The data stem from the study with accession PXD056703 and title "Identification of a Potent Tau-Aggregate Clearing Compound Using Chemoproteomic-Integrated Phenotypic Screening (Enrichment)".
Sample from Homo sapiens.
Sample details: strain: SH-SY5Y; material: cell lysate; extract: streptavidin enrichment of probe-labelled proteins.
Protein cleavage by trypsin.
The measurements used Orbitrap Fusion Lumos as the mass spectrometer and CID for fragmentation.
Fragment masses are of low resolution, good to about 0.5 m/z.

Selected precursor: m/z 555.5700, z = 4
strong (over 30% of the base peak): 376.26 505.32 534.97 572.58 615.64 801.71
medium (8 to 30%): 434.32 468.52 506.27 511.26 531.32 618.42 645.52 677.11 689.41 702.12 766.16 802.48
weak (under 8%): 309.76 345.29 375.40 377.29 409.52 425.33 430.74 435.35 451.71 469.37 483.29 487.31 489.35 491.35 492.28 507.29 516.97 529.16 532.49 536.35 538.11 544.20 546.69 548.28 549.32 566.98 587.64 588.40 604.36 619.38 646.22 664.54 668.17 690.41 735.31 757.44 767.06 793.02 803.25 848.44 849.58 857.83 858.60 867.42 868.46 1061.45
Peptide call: VEGRPGASLPPLDLQALEK(tmt), probability 0.99
Formula: C96[13C]4H168N25[15N]O30; Mass error: -0.7 ppm; Backbone bonds with an ion: 7 of 18; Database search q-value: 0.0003; Source protein: Pyruvate carboxylase, mitochondrial (PC, P11498)
Fragment assignments: y1 at 376.26; y1 13C at 377.29; b9++ at 434.32; y2-H2O at 487.31; y2 at 505.32; y2 13C at 506.27; a5 at 511.26; b11++ at 531.32; y3 at 618.42; y3 13C at 619.38; b13++ or y16+++ at 645.52; y10++ at 677.11; y4 at 689.41; y4 13C at 690.41; b14++ at 702.12; b15++ at 766.16; b16++ at 801.71; b9 at 867.42; b9 13C at 868.46; b11 at 1061.45